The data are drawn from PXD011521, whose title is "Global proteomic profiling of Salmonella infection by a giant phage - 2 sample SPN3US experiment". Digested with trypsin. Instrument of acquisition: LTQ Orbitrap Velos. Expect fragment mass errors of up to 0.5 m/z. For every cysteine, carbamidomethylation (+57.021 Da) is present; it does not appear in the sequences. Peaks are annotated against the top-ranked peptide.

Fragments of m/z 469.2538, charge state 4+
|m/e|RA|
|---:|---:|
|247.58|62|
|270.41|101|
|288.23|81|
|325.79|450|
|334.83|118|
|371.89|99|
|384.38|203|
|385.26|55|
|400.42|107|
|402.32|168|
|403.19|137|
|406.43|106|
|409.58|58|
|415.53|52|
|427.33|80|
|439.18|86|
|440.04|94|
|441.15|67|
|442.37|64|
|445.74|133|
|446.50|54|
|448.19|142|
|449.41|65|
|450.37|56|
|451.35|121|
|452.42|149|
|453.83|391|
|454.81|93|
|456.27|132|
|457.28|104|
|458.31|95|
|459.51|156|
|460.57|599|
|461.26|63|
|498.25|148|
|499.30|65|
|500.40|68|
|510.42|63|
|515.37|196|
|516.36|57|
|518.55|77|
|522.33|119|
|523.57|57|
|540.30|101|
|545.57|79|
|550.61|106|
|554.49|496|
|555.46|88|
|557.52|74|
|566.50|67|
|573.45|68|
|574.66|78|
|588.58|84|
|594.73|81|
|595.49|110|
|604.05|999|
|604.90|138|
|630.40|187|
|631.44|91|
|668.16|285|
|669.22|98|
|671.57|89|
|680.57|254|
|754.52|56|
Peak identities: 288.23 [y2], 334.83 [b6 2+], 384.38 [b7 2+ or y3-H2O], 402.32 [y3], 439.18 [b4], 498.25 [y8 2+ or y4-NH3], 515.37 [y4], 516.36 [y4 isotope], 522.33 [b5-H2O], 540.30 [b5], 554.49 [y9 2+], 566.50 [b10 2+], 604.05 [y10 2+], 630.40 [y5], 631.44 [y5 isotope], 668.16 [y11 2+ or b6], 680.57 [b12 2+]
Plausible peptides:
1. HFGPTQVLHNIDLNIR, probability 0.99
Chemical formula: C84H132N26O23
Cleavages seen: 9 of 15
Observed mass: 1872.986 Da